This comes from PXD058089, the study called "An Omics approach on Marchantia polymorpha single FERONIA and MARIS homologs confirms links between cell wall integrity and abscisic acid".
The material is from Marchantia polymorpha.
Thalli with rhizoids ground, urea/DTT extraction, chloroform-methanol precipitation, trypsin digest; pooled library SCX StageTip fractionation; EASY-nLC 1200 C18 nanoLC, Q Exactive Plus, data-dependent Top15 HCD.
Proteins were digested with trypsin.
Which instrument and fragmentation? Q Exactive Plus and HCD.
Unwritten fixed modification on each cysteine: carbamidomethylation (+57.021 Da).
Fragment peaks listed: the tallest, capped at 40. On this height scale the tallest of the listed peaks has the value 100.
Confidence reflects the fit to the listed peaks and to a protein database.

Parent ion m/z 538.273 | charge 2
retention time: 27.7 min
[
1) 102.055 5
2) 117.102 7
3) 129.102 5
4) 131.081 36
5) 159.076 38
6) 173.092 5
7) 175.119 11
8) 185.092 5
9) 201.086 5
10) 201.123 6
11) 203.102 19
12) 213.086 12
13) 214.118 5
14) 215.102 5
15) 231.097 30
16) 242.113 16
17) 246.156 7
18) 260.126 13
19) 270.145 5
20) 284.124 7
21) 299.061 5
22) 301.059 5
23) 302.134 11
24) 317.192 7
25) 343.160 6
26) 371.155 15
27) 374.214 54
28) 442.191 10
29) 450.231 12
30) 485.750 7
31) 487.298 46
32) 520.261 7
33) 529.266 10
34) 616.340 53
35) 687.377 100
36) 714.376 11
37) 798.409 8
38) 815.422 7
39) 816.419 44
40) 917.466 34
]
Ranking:
* SATEAELGAAR (prob. 0.99)
Mods: none
Formula: C43H74N14O18
Protein's organism: Marchantia polymorpha
Precursor neutral mass: 1074.531 Da
Residues whose order the peaks leave open: S1-A2
Identified fragments: 175.119 y1; 246.156 y2; 317.192 y3; 374.214 y4; 487.298 y5; 616.340 y6; 687.377 y7; 816.419 y8; 917.466 y9; 159.076 b2; 260.126 b3; 798.409 y8-H2O; 450.231 y9-H2O++; 485.750 y10-H2O++; 242.113 b3-H2O; 371.155 b4-H2O; 442.191 b5-H2O; 131.081 a2; 529.266 precursor-H2O++; 173.092 internal-AT; 201.086 internal-EA; 203.102 internal-TE-CO; 213.086 internal-TE-H2O; 231.097 internal-TE; 284.124 internal-ATE-H2O; 302.134 internal-ATE; 102.055 imm. E